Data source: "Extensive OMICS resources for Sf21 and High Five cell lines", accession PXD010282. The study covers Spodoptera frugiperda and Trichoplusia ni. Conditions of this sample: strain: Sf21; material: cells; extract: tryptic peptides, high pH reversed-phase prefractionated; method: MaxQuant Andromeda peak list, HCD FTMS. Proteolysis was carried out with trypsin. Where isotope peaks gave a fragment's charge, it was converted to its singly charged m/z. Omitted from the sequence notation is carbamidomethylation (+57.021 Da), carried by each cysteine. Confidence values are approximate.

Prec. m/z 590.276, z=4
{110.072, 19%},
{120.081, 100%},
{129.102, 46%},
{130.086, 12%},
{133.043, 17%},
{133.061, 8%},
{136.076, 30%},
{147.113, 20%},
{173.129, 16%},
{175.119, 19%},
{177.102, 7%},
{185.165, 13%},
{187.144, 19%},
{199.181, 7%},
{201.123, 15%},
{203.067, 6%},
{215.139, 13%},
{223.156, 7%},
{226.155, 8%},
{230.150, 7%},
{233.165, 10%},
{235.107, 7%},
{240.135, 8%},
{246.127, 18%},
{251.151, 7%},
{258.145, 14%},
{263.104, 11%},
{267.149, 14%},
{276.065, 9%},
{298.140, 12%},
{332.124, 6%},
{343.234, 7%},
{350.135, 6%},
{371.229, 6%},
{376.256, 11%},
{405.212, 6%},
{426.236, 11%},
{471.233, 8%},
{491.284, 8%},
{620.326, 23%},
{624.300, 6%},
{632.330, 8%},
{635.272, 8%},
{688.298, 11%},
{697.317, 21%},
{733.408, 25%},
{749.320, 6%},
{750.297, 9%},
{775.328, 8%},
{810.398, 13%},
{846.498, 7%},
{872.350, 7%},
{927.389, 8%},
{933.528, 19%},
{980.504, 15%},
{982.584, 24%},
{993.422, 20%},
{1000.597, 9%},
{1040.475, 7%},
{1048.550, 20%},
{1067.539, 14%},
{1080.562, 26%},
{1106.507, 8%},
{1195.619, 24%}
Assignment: KPAEM(+15.99)DSDCLFDSLIEDTKK (prob. 99%)
Mods: oxidation on M5; Calculated monoisotopic mass: 2357.0767 Da; From protein: DNA topoisomerase 2 (LOC118272495, A0A2H1VFE3); Location: 1417-1436; Taxon: Spodoptera frugiperda; Neutral mass: 2357.075 Da
Matched peaks:
120.081 Imm-F
129.102 y1-H2O
130.086 y1-NH3
133.043 Imm-C(cam)
147.113 y1
226.155 b2
298.140 int(PAE)
332.124 int(FDS-H2O)
350.135 int(FDS)
376.256 y3
426.236 b4
491.284 y4
620.326 y5
624.300 b6-CH4SO
688.298 b6
733.408 y6
775.328 b7
846.498 y7
872.350 b8-H2O
933.528 y8
1048.550 y9
1106.507 b19++
1195.619 y10